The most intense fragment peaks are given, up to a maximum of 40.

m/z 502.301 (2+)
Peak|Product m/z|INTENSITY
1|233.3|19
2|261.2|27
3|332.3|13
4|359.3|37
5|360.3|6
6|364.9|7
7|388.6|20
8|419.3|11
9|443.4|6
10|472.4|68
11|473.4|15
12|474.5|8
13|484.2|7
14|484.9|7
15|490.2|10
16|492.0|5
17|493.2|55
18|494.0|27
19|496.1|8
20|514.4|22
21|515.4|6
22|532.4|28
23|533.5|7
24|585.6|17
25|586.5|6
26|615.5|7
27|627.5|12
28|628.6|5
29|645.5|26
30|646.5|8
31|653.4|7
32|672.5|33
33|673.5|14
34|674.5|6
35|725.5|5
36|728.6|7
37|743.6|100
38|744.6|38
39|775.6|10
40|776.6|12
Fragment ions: 233.3 (a_2) | 261.2 (b_2) | 332.3 (b_3) | 359.3 (y_3) | 360.3 (y_3 iso1) | 419.3 (b_4) | 472.4 (y_4) | 473.4 (y_4 iso1) | 493.2 (p-H2O^2+) | 514.4 (b_5-H2O) | 532.4 (b_5) | 533.5 (b_5 iso1) | 585.6 (y_5) | 586.5 (y_5 iso1) | 627.5 (b_6-H2O) | 628.6 (b_6-H2O iso1) | 645.5 (b_6) | 646.5 (b_6 iso1) | 672.5 (y_6) | 673.5 (y_6 iso1) | 725.5 (y_7-H2O) | 743.6 (y_7) | 744.6 (y_7 iso1)
Peptide call: FLASILPSR [confident]
Mods: none
Chemical formula: C47H78N12O12
Calculated monoisotopic mass: 1002.5862 Da
Matched intensity: 78%
Bond coverage: 5 of 8
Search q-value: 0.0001
Observed mass: 1002.587 Da
Residues whose order the peaks leave open: F1-L2, P7-R9

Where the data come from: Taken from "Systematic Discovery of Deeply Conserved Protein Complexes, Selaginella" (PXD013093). Biological source: Selaginella moellendorffii. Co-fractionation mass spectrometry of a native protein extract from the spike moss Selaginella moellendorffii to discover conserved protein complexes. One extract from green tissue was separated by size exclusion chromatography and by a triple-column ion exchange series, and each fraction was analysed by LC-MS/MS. Recorded for this sample: run type: fraction series; material: green tissue; extract: native protein extract, size exclusion chromatography; fraction: SEC fraction 26. Digestion protease: trypsin. The instrument was Orbitrap Fusion Lumos. Fragment masses are of low resolution, good to about 0.5 m/z.